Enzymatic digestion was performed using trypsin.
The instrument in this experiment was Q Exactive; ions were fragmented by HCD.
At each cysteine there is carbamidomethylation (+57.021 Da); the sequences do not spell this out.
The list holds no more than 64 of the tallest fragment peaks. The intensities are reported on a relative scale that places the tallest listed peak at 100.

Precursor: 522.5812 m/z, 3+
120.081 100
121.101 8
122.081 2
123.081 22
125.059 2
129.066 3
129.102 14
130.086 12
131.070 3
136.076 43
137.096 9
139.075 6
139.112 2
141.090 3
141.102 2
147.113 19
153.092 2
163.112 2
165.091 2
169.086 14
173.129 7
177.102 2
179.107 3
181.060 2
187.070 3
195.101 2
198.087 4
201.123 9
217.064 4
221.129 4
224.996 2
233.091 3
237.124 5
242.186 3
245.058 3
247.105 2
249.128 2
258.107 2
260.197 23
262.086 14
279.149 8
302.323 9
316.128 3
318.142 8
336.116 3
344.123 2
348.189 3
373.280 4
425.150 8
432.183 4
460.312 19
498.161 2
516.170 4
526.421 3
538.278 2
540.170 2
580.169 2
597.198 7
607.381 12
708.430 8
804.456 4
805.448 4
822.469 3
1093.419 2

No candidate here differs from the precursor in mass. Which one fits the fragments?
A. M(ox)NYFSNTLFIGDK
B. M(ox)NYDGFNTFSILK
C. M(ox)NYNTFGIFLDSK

Pick B, M(ox)NYDGFNTFSILK.

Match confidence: secure, 99%
Ions assigned: 147.113 = y1+ | 260.197 = y2+ | 373.280 = y3+ | 460.312 = y4+ | 607.381 = y5+ | 708.430 = y6+ | 822.469 = y7+ | 262.086 = b2+ | 425.150 = b3+ | 540.170 = b4+ | 597.198 = b5+ | 129.102 = y1-H2O+ | 130.086 = y1-NH3+ | 242.186 = y2-H2O+ | 804.456 = y7-H2O+ | 805.448 = y7-NH3+ | 198.087 = b2-CH4SO+ | 245.058 = b2-NH3+ | 580.169 = b5-NH3+ | 173.129 = int. SI-CO | 201.123 = int. SI | 336.116 = int. YDG | 348.189 = int. FSI | 120.081 = Imm-F | 136.076 = Imm-Y